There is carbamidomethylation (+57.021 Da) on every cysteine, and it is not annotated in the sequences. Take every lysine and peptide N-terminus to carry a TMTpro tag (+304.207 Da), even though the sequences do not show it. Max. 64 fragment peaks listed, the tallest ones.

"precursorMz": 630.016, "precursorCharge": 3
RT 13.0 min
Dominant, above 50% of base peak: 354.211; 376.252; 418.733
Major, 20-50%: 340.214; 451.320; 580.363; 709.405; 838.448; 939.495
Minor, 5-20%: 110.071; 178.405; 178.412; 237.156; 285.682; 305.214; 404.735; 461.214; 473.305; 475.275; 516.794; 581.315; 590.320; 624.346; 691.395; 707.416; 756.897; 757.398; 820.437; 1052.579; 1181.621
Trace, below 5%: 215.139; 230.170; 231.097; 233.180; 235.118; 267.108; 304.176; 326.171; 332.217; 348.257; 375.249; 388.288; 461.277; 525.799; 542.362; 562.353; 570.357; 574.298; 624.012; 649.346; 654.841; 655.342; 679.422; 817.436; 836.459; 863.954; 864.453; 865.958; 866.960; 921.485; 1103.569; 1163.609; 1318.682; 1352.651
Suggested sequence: APPHELTEEEK
Assignment confidence: 99%
Molecular formula: C71[13C]14H136N16[15N]4O27 | Bond coverage: 10 of 10 | Precursor neutral mass: 1887.026 Da | Stretches of unproven order: none
Marked peaks:
* 110.071 = imm H
* 215.139 = internal LT
* 231.097 = internal TE
* 235.118 = internal PH
* 267.108 = internal HE
* 305.214 = tag ion
* 348.257 = a1
* 354.211 = b4^2+
* 376.252 = b1
* 418.733 = b5^2+
* 451.320 = y1
* 461.214 = internal PPHE
* 473.305 = b2
* 475.275 = b6^2+
* 516.794 = b7-18^2+
* 525.799 = b7^2+
* 542.362 = a3
* 562.353 = y2-18
* 570.357 = b3
* 574.298 = internal PPHEL
* 580.363 = y2
* 581.315 = b8-18^2+
* 590.320 = b8^2+
* 624.012 = precursor-18^3+
* 624.346 = precursor-17^3+
* 654.841 = b9^2+
* 655.342 = b9^2+ M+1
* 679.422 = a4
* 691.395 = y3-18
* 707.416 = b4
* 709.405 = y3
* 756.897 = y10^2+
* 757.398 = y10^2+ M+1
* 820.437 = y4-18
* 836.459 = b5
* 838.448 = y4
* 921.485 = y5-18
* 939.495 = y5
* 1052.579 = y6
* 1163.609 = y7-18
* 1181.621 = y7
* 1318.682 = y8

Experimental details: Species: Homo sapiens. Conditions of this sample: strain: HCT116; material: cell lysate; extract: soluble fraction after 48-58 °C heat gradient; multiplexed treatments: water control, O-acetyl-ADP-ribose, ADP-ribose, nicotinamide, NAD, AMP (1 mM each). Digestion of the proteins employed trypsin. Setup: Orbitrap Fusion Lumos, HCD.